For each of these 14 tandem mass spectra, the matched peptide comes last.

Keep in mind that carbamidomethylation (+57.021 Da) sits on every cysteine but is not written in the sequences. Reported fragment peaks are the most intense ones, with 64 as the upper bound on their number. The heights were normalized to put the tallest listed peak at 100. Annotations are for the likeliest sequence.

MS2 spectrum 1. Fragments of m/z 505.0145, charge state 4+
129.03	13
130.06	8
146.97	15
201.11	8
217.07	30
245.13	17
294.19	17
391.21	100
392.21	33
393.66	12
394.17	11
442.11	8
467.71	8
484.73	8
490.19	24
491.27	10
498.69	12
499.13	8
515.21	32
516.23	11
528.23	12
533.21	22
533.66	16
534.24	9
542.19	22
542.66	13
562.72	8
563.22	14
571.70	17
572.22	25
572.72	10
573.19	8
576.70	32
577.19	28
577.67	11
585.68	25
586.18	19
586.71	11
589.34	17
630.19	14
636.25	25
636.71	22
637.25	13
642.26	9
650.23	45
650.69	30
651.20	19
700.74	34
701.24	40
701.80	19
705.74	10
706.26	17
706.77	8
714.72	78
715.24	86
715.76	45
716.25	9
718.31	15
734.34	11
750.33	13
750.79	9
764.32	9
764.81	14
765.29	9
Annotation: 146.97 y1, 294.19 y2, 391.21 y3, 490.19 y4, 589.34 y5, 718.31 y6, 467.71 y8²⁺, 515.21 b5, 630.19 b6, 393.66 b7²⁺, 442.11 b8²⁺, 498.69 b9²⁺, 542.19 b10²⁺, 585.68 b11²⁺, 650.23 b12²⁺, 715.24 b13²⁺, 764.32 b14²⁺, 129.03 a1 or y1-H2O, 392.21 y3+i, 491.27 y4+i, 516.23 b5+i
Assignment: RSGVDDRPLSSEEVVPFK
ID confidence: high
Formula: C87H141N25O30
Calculated mass: 2016.0276 Da
Backbone bonds with an ion: 13 of 17
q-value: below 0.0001
Protein's organism: Trichodesmium erythraeum
Neutral mass: 2016.029 Da

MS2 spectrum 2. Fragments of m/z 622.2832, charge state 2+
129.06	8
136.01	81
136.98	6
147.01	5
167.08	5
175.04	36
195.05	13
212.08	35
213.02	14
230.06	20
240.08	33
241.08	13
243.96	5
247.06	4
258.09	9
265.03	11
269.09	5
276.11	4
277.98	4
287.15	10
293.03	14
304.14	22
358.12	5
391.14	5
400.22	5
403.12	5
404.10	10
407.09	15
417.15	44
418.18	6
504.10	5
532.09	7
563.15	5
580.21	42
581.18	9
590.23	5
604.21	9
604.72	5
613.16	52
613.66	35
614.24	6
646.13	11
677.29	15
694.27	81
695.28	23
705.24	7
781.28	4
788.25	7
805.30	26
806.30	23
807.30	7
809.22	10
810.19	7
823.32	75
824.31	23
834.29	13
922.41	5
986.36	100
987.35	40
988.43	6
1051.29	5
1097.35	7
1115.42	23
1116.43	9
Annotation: 175.04 y1, 304.14 y2, 417.15 y3, 580.21 y4, 694.27 y5, 823.32 y6, 986.36 y7, 1115.42 y8, 258.09 b2, 287.15 y2-NH3, 400.22 y3-NH3, 563.15 y4-NH3, 677.29 y5-NH3, 805.30 y6-H2O, 1097.35 y8-H2O, 240.08 b2-H2O, 403.12 b3-H2O, 404.10 b3-NH3, 532.09 b4-H2O, 646.13 b5-H2O, 809.22 b6-H2O, 922.41 b7-H2O, 1051.29 b8-H2O, 230.06 a2, 613.16 parent-H2O²⁺, 136.01 immonium Y, 418.18 y3+i, 581.18 y4+i, 695.28 y5+i, 824.31 y6+i, 987.35 y7+i, 1116.43 y8+i
Assignment: QEYENYIER
ID confidence: high
Formula: C54H78N14O20
Calculated mass: 1242.5517 Da
Backbone bonds with an ion: 8 of 8
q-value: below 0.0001
Protein's organism: Trichodesmium erythraeum
Neutral mass: 1242.552 Da

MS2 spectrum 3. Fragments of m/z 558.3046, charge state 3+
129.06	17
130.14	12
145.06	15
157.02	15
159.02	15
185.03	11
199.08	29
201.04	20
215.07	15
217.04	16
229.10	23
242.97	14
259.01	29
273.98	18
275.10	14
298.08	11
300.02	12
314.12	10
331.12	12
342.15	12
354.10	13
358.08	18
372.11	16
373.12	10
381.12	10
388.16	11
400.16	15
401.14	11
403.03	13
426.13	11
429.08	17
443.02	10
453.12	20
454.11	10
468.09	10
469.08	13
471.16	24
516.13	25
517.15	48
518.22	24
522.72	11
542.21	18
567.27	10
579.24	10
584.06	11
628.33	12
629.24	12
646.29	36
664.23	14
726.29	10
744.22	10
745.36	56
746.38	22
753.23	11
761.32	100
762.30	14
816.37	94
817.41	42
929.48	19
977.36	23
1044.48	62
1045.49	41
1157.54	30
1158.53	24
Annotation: 275.10 y2, 388.16 y3, 517.15 y4, 646.29 y5, 745.36 y6, 816.37 y7, 929.48 y8, 1044.48 y9, 522.72 y9²⁺, 1157.54 y10, 145.06 b2, 273.98 b3, 403.03 b4, 516.13 b5, 629.24 b6, 744.22 b7, 429.08 b8²⁺, 579.24 y10²⁺ or b11²⁺, 746.38 y6+i, 817.41 y7+i, 1045.49 y9+i, 1158.53 y10+i
Assignment: SGEELIDIAVEELKK
ID confidence: high
Formula: C73H125N17O27
Calculated mass: 1671.8931 Da
Backbone bonds with an ion: 12 of 14
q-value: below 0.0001
Neutral mass: 1671.892 Da

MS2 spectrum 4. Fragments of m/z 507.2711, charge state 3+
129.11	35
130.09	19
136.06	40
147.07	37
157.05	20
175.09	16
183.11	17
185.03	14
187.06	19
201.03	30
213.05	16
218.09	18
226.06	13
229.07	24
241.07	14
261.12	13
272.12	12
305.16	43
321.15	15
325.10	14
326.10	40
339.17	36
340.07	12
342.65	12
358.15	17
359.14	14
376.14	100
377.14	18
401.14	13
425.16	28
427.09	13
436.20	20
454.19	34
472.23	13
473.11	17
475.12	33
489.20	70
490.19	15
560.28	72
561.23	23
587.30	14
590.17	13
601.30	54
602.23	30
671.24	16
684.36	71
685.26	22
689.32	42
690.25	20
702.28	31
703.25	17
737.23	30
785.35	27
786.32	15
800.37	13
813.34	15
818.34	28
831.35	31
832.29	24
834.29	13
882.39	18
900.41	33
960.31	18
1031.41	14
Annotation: 147.07 y1, 218.09 y2, 305.16 y3, 376.14 y4, 489.20 y5, 560.28 y6, 689.32 y7, 818.34 y8, 226.06 b2, 339.17 b3, 454.19 b4, 601.30 b5, 702.28 b6, 831.35 b7, 960.31 b8, 1031.41 b9, 129.11 y1-H2O, 201.03 y2-NH3, 358.15 y4-H2O, 800.37 y8-H2O, 321.15 b3-H2O, 436.20 b4-H2O, 813.34 b7-H2O, 377.14 y4+i, 490.19 y5+i, 561.23 y6+i, 690.25 y7+i, 703.25 b6+i
Assignment: KPIDFTEEAIASAK
ID confidence: high
Formula: C68H110N16O23
Calculated mass: 1518.7930 Da
Backbone bonds with an ion: 12 of 13
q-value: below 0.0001
Protein's organism: Trichodesmium erythraeum
Neutral mass: 1518.791 Da

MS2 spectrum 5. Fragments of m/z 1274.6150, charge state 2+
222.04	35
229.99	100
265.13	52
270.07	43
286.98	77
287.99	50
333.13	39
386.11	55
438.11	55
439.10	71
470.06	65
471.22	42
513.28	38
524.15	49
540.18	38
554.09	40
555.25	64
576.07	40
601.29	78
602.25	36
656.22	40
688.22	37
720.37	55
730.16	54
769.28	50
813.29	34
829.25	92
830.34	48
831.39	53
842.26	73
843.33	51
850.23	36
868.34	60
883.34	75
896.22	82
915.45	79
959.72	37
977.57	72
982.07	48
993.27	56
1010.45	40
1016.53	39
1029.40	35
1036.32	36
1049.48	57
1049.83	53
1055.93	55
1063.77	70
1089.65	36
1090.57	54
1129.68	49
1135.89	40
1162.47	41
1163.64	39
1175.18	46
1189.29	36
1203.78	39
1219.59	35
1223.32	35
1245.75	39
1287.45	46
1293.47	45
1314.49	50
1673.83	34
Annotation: 438.11 y4, 601.29 y5, 730.16 y6, 829.25 y7, 1049.48 y9, 1162.47 y10, 229.99 b2, 286.98 b3, 386.11 b4, 540.18 b6-H2O, 883.34 b9-NH3, 1010.45 b10-H2O, 602.25 y5+i, 830.34 y7+i
Assignment: NDGVTAQITQTEGAIGYVEYGYAK
ID confidence: fairly high
Formula: C112H170N28O40
Calculated mass: 2547.2129 Da
Backbone bonds with an ion: 9 of 23
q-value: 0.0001
Protein's organism: Trichodesmium erythraeum
Neutral mass: 2547.215 Da

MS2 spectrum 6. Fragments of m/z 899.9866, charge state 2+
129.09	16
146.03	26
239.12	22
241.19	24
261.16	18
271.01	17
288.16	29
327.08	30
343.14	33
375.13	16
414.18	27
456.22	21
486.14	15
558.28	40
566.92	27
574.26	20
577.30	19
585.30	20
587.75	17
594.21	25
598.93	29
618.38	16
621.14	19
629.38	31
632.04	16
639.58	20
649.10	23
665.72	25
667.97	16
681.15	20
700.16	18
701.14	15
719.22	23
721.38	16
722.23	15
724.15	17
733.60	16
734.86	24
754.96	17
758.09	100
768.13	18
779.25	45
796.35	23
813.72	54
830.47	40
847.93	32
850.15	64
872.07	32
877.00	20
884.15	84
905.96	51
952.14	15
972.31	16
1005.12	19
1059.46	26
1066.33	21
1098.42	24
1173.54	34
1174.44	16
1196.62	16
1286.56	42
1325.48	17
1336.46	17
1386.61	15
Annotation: 288.16 y2, 629.38 y5, 972.31 y8, 1059.46 y9, 1173.54 y10, 1286.56 y11, 343.14 b3, 414.18 b4, 1174.44 y10+i
Assignment: TIQAVINSNTKPEDLR
ID confidence: fairly high
Formula: C76H131N23O27
Calculated mass: 1797.9585 Da
Backbone bonds with an ion: 8 of 15
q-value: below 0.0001
Protein's organism: Trichodesmium erythraeum
Neutral mass: 1797.959 Da

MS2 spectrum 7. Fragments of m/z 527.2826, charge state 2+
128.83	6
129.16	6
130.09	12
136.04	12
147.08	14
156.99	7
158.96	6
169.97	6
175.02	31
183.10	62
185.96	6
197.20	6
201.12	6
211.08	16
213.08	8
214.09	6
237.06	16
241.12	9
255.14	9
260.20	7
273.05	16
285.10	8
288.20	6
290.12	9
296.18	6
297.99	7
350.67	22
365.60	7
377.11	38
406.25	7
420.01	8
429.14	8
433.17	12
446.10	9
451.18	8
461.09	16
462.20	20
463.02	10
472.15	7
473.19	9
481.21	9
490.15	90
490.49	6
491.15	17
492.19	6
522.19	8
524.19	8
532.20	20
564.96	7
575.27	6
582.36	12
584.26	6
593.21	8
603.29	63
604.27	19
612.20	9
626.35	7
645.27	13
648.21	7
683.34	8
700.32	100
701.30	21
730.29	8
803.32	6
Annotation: 175.02 y1, 290.12 y2, 377.11 y3, 490.15 y4, 603.29 y5, 700.32 y6, 350.67 y6²⁺, 241.12 b2, 451.18 b4, 156.99 y1-H2O, 273.05 y2-NH3, 472.15 y4-H2O, 473.19 y4-NH3, 683.34 y6-NH3, 433.17 b4-H2O, 213.08 a2, 604.27 y5+i, 701.30 y6+i
Assignment: [Gln->pyro-Glu]-QELPILSDR
ID confidence: high
Formula: C46H76N12O16
Calculated mass: 1052.5502 Da
Backbone bonds with an ion: 7 of 8
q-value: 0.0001
Protein's organism: Trichodesmium erythraeum
Neutral mass: 1052.551 Da

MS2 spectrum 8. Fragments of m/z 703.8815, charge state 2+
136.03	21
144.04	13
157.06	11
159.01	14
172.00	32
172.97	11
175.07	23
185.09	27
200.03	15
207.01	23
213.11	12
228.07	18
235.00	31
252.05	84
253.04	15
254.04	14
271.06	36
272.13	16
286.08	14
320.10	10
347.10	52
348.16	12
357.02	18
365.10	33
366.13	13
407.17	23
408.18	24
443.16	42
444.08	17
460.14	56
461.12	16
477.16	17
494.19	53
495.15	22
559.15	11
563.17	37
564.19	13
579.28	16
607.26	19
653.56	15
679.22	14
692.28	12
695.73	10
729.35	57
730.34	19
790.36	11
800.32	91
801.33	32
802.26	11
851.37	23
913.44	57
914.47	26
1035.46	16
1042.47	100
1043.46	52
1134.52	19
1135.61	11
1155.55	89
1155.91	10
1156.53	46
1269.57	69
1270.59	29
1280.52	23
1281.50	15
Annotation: 175.07 y1, 460.14 y4, 559.15 y5, 729.35 y7, 800.32 y8, 913.44 y9, 1042.47 y10, 1155.55 y11, 1269.57 y12, 252.05 b2, 365.10 b3, 494.19 b4, 607.26 b5, 157.06 y1-H2O, 443.16 y4-NH3, 235.00 b2-NH3, 347.10 b3-H2O, 477.16 b4-NH3, 579.28 a5, 444.08 y4-NH3+i, 461.12 y4+i, 495.15 b4+i, 730.34 y7+i, 801.33 y8+i, 914.47 y9+i, 1043.46 y10+i, 1270.59 y12+i
Assignment: HNIEIAGLVPGMR
ID confidence: high
Formula: C61H103N19O17S
Calculated mass: 1405.7500 Da
Backbone bonds with an ion: 9 of 12
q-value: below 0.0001
Protein's organism: Trichodesmium erythraeum
Neutral mass: 1405.748 Da

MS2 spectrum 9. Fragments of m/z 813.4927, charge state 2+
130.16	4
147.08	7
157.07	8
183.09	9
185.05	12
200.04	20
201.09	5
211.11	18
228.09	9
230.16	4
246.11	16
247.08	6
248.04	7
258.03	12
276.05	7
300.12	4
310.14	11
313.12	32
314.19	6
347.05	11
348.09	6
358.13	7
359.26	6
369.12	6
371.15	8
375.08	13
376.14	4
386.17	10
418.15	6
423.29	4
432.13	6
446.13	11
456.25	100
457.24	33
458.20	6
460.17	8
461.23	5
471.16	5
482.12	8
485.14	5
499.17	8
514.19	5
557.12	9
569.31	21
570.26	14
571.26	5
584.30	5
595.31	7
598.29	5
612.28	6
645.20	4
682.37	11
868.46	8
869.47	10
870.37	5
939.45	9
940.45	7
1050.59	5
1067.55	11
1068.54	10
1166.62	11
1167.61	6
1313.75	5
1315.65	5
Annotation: 147.08 y1, 246.11 y2, 456.25 y4, 569.31 y5, 682.37 y6, 868.46 y7, 939.45 y8, 1067.55 y9, 1166.62 y10, 1313.75 y11, 185.05 b2, 313.12 b3, 460.17 b4, 228.09 y2-H2O, 1050.59 y9-NH3, 157.07 a2, 432.13 a4, 457.24 y4+i, 1167.61 y10+i
Assignment: IAQFVQAWLLPLVK
ID confidence: high
Formula: C81H128N18O17
Calculated mass: 1624.9705 Da
Backbone bonds with an ion: 11 of 13
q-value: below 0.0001
Protein's organism: Trichodesmium erythraeum
Neutral mass: 1624.971 Da

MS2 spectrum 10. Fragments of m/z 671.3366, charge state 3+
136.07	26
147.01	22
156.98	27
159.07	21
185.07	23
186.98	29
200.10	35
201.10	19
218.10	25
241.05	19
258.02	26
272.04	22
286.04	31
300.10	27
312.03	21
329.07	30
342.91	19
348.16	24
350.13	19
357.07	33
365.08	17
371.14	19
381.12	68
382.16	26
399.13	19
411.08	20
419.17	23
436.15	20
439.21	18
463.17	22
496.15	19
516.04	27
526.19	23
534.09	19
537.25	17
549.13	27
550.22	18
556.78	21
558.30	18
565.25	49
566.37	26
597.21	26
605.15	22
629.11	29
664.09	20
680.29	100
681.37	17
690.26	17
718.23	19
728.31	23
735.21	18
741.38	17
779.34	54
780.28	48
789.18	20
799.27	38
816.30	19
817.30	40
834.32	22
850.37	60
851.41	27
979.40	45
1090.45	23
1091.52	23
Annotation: 147.01 y1, 218.10 y2, 381.12 y3, 565.25 y5, 680.29 y6, 779.34 y7, 850.37 y8, 979.40 y9, 185.07 b2, 272.04 b3, 549.13 b5, 735.21 b7, 834.32 b8, 200.10 y2-H2O, 1090.45 y10-NH3, 718.23 b7-NH3, 817.30 b8-NH3, 156.98 a2, 816.30 b8-H2O or b16²⁺, 136.07 immonium Y, 681.37 y6+i, 851.41 y8+i
Assignment: LASNYDAVAQEAVDAIYAK
ID confidence: high
Formula: C89H138N22O31
Calculated mass: 2010.9898 Da
Backbone bonds with an ion: 13 of 18
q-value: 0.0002
Protein's organism: Trichodesmium erythraeum
Neutral mass: 2010.988 Da

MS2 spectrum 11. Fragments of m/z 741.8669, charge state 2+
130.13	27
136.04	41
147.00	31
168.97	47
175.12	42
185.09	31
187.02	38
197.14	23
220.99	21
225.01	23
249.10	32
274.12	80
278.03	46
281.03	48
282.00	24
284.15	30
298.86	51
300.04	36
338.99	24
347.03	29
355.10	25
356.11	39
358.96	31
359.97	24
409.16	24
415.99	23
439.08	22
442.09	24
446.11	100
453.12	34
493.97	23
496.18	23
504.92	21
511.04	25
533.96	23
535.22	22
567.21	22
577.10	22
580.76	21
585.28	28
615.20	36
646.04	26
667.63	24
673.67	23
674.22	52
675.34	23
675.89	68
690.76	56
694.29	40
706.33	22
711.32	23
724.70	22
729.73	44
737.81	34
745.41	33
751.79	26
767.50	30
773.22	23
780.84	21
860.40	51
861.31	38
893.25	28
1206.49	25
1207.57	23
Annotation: 175.12 y1, 274.12 y2, 674.22 y6, 773.22 y7, 860.40 y8, 1206.49 y11, 493.97 b4, 442.09 y4-H2O, 249.10 a2, 409.16 a3, 675.34 y6+i, 1207.57 y11+i
Assignment: YLCGESVTLADVR
ID confidence: fairly high
Formula: C63H103N17O22S
Calculated mass: 1481.7184 Da
Backbone bonds with an ion: 7 of 12
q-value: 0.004
Protein's organism: Trichodesmium erythraeum
Neutral mass: 1481.719 Da

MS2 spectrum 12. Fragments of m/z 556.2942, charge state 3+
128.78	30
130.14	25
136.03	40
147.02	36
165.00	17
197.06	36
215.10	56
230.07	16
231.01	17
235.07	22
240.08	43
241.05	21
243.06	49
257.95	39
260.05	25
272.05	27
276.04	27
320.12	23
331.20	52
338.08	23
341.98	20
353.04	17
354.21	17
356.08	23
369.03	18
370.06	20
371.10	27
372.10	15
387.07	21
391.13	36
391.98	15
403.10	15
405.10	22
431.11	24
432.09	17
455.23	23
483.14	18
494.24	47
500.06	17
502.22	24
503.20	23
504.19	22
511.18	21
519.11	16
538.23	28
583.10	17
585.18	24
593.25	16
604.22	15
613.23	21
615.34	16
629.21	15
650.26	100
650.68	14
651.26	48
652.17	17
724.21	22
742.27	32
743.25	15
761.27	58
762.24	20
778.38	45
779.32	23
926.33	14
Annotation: 147.02 y1, 260.05 y2, 331.20 y3, 494.24 y4, 593.25 y5, 650.26 y6, 778.38 y7, 243.06 b2, 356.08 b3, 613.23 b5, 742.27 b6, 538.23 b9²⁺, 761.27 b13²⁺, 215.10 a2, 136.03 immonium Y, 743.25 b6+i, 779.32 y7+i
Assignment: EILEQEFQGVYALK
ID confidence: high
Formula: C77H119N17O24
Calculated mass: 1665.8614 Da
Backbone bonds with an ion: 11 of 13
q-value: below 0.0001
Protein's organism: Trichodesmium erythraeum
Neutral mass: 1665.861 Da

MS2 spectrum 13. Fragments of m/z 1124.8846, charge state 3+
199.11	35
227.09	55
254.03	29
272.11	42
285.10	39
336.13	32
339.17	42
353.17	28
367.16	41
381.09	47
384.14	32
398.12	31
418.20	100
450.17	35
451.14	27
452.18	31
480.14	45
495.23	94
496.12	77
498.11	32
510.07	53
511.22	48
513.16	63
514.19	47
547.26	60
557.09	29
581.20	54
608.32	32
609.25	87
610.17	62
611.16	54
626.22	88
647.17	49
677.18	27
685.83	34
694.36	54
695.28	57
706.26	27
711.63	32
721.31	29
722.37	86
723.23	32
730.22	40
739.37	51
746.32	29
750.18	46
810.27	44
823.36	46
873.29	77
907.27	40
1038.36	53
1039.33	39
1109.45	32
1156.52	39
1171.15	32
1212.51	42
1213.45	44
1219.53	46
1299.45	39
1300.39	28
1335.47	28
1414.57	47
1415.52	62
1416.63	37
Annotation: 418.20 y4, 547.26 y5, 694.36 y6, 823.36 y7, 1038.36 y9, 1212.51 y11, 1299.45 y12, 1414.57 y13, 1156.52 y21²⁺, 513.16 b5, 626.22 b6, 739.37 b7, 677.18 y6-NH3, 495.23 b5-H2O, 608.32 b6-H2O, 721.31 b7-H2O, 1039.33 y9+i, 1300.39 y12+i
Assignment: EVGNLLIPEPSSIFDYALDSSSSQEFESLAK
ID confidence: fairly high
Formula: C150H230N34O54
Calculated mass: 3371.6297 Da
Backbone bonds with an ion: 12 of 30
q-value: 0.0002
Protein's organism: Trichodesmium erythraeum
Neutral mass: 3371.632 Da

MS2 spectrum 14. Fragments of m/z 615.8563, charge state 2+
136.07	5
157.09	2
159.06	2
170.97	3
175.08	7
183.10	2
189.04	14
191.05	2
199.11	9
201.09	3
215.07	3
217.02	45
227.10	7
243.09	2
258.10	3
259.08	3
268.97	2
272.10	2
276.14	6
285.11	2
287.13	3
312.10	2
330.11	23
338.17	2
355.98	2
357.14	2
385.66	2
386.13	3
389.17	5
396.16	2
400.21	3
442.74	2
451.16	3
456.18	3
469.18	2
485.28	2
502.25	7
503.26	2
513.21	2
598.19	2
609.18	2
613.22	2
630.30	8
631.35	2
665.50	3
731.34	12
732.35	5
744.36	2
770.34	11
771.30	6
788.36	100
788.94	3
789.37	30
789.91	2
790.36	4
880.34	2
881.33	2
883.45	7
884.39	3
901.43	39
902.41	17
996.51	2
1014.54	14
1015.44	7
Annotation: 175.08 y1, 276.14 y2, 389.17 y3, 502.25 y4, 630.30 y5, 731.34 y6, 788.36 y7, 901.43 y8, 451.16 y8²⁺, 1014.54 y9, 217.02 b2, 330.11 b3, 157.09 y1-H2O, 258.10 y2-H2O, 259.08 y2-NH3, 485.28 y4-NH3, 613.22 y5-NH3, 770.34 y7-H2O, 883.45 y8-H2O, 996.51 y9-H2O, 199.11 b2-H2O, 312.10 b3-H2O, 189.04 a2, 503.26 y4+i, 631.35 y5+i, 732.35 y6+i, 902.41 y8+i, 1015.44 y9+i
Assignment: SELLGTQIITR
ID confidence: high
Formula: C53H95N15O18
Calculated mass: 1229.6980 Da
Backbone bonds with an ion: 9 of 10
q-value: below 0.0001
Protein's organism: Trichodesmium erythraeum
Neutral mass: 1229.698 Da

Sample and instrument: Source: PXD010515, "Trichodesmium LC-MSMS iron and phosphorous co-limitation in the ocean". Sample: Trichodesmium erythraeum IMS101. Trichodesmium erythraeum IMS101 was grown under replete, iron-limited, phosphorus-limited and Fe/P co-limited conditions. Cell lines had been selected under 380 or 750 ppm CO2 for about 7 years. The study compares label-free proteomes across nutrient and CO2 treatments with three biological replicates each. The sample: strain: IMS101. Protease: trypsin. MS instrument: Orbitrap Fusion. Fragment masses are of low resolution, good to about 0.5 m/z.